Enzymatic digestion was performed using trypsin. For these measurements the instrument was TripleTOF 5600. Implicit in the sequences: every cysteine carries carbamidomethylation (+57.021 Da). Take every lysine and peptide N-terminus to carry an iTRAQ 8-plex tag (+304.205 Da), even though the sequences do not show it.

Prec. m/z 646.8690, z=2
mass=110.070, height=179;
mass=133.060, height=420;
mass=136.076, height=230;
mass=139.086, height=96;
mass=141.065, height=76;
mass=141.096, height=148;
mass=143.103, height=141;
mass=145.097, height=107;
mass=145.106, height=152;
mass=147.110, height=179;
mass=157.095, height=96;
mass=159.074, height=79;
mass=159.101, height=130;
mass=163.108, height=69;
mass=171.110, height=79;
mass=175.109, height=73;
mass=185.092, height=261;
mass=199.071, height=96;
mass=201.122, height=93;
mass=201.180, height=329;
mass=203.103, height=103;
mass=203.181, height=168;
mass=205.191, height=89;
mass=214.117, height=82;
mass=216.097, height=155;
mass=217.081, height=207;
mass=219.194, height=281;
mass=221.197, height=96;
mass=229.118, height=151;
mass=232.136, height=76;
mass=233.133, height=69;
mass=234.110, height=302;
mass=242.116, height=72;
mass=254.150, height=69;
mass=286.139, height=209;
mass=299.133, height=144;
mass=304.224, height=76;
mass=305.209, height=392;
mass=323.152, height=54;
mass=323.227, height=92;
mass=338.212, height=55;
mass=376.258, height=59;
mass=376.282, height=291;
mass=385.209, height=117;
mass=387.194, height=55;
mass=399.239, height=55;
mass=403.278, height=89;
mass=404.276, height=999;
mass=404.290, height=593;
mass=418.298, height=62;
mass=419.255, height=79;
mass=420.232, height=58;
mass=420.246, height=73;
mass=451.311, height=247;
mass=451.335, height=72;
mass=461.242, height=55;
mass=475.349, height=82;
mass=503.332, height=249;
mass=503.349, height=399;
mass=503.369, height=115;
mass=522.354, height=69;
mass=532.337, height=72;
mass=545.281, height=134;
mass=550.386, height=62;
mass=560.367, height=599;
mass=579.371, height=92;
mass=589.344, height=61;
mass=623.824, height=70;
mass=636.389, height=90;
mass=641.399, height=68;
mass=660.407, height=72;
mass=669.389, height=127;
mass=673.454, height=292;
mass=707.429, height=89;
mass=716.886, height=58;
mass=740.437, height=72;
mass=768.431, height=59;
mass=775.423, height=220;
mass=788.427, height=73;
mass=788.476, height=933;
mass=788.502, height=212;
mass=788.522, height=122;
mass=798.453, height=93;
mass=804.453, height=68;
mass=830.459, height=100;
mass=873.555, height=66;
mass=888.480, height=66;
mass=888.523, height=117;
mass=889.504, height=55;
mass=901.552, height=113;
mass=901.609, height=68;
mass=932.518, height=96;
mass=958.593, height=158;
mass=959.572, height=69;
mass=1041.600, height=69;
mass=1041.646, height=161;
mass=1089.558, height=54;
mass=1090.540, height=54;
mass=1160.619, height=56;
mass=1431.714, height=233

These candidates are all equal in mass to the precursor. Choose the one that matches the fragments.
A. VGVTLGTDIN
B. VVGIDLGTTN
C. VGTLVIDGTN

Chosen: B (VVGIDLGTTN).

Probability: 99%
Peak assignments: y1 (133.06), y2 (234.11), b1 (404.28), b2 (503.35), b3 (560.37), b4 (673.45), b5 (788.48), b6 (901.55), b7 (958.59), y2-H2O (216.10), y2-NH3 (217.08), b8-H2O (1041.60), a1 (376.28), a2 (475.35), GID internal (286.14), VGID internal (385.21), cleaved tag (305.21)